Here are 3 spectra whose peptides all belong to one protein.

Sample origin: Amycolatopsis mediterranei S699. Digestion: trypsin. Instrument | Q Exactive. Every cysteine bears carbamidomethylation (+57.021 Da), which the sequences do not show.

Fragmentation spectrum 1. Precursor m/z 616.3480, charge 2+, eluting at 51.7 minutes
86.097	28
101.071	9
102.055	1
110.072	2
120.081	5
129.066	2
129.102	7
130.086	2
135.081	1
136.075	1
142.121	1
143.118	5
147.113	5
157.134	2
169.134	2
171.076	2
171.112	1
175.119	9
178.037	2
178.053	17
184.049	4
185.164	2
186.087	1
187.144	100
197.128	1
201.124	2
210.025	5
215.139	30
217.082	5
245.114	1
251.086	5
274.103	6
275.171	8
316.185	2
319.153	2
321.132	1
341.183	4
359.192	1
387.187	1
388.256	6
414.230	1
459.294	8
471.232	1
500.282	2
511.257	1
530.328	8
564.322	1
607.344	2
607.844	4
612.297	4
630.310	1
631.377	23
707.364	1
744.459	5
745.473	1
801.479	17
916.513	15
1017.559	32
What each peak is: 147.113 y1 +K | 275.171 y3 +GA | 388.256 y4 +L | 459.294 y5 +A | 530.328 y6 +A | 631.377 y7 +T | 744.459 y8 +L | 801.479 y9 +G | 916.513 y10 +D | 1017.559 y11 +T | 215.139 b2 +TL | 316.185 b3 +T | 129.102 y1-18 | 130.086 y1-17 | 201.124 y2-17 | 500.282 y11-18^2 | 197.128 b2-18 | 187.144 a2 | 607.344 parent-18^2 | 101.071 int GA-28 | 129.066 int GA | 143.118 int GL-28 | 171.112 int GL | 217.082 int TD | 274.103 int TDG | 387.187 int LTDG | 86.097 imm. L/I
Leading candidate: TLTDGLTAALGAK
Probability: 99%
Runners-up: none

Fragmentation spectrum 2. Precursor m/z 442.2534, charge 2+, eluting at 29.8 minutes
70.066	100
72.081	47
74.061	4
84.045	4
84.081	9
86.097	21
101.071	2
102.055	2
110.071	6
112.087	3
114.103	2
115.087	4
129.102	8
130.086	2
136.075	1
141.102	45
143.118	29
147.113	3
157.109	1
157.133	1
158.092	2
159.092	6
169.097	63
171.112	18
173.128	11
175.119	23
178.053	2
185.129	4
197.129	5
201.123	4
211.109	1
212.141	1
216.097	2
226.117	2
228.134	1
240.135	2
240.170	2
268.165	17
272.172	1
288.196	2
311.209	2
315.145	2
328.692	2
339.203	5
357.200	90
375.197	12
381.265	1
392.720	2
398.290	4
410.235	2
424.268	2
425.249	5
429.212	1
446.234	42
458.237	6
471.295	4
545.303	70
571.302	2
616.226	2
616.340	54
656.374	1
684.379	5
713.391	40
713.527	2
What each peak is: 175.119 y1 +R | 375.197 y3 +AE | 446.234 y4 +A | 545.303 y5 +V | 616.340 y6 +A | 713.391 y7 +P | 357.200 y7^2 | 392.720 y8^2 +A | 171.112 b2 +VA | 268.165 b3 +P | 339.203 b4 +A | 157.109 y1-18 | 158.092 y1-17 | 429.212 y4-17 | 143.118 a2 | 240.170 a3 | 311.209 a4 | 141.102 int AP-28 | 169.097 int AP | 240.135 int APA | 70.066 imm. P | 72.081 imm. V | 84.045 imm. E-18 | 102.055 imm. E | 112.087 imm. R-17
Leading candidate: VAPAVAAER
Probability: 99%
Runners-up: none

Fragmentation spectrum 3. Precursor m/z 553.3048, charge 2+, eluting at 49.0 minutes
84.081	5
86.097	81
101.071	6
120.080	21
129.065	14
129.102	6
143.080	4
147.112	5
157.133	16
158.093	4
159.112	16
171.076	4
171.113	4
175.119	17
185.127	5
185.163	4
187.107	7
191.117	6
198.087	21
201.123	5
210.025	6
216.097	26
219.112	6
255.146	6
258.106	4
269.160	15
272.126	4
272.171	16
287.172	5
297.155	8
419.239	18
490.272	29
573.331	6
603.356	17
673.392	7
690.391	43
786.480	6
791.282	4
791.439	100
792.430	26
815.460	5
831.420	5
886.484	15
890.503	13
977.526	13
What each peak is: 175.119 y1 +R | 272.171 y2 +P | 419.239 y3 +F | 490.272 y4 +A | 603.356 y5 +L | 690.391 y6 +S | 791.439 y7 +T | 890.503 y8 +V | 977.526 y9 +S | 129.065 b2 +GA | 216.097 b3 +S | 158.093 y1-17 | 255.146 y2-17 | 198.087 b3-18 | 297.155 b4-18 | 101.071 a2 | 157.133 int LA-28 | 159.112 int SV-28 | 185.127 int LA | 187.107 int SV | 191.117 int AF-28 | 201.123 int VT | 219.112 int AF | 86.097 imm. L/I | 120.080 imm. F
Leading candidate: GASVTSLAFPR
Probability: 99%
Runners-up: none

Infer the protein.
Thymidylate kinase (RAM_41100, A0A9R0P5P8).

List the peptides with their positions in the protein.
TLTDGLTAALGAK (20-32), GASVTSLAFPR (33-43), VAPAVAAER (146-154).

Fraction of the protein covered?
The coverage comes to 33 of 217 residues, or 15%.